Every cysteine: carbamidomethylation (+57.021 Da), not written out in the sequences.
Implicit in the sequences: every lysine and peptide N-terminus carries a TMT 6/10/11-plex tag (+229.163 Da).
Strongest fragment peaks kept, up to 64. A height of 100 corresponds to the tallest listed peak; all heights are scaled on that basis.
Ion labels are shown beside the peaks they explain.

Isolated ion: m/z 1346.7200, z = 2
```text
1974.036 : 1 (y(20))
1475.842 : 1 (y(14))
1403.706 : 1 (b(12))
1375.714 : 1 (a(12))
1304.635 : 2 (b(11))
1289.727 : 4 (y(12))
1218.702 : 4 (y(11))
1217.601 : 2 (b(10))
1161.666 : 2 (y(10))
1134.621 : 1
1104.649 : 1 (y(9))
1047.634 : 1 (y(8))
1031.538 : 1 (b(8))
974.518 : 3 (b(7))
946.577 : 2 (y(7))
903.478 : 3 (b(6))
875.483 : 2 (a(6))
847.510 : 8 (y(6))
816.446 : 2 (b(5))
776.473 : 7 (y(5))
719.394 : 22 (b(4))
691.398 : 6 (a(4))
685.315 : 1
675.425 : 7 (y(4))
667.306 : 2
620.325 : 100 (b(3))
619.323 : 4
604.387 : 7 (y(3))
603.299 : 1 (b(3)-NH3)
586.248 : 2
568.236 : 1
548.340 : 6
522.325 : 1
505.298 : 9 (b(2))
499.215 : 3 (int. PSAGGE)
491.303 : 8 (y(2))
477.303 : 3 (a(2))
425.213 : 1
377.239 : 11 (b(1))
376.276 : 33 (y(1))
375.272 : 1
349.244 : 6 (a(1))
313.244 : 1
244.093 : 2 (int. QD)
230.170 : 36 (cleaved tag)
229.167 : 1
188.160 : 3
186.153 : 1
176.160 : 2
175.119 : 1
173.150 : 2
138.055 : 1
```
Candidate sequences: {"FQDVPSAGGESVAGGGTVATALDK": "99%"}
Formula: C111[13C]8H192N28[15N]2O40 | Share of listed intensity explained: 90% | Bonds covered: 22 of 23 | From protein: Calpastatin (Cast, P51125) | Position in protein: 181-204 | Order taken from the database: G9-E10

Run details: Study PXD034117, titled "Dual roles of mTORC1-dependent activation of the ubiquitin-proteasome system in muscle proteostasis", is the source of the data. Species: Mus musculus. enzyme=trypsin. Measurements were performed with Q Exactive HF as the instrument.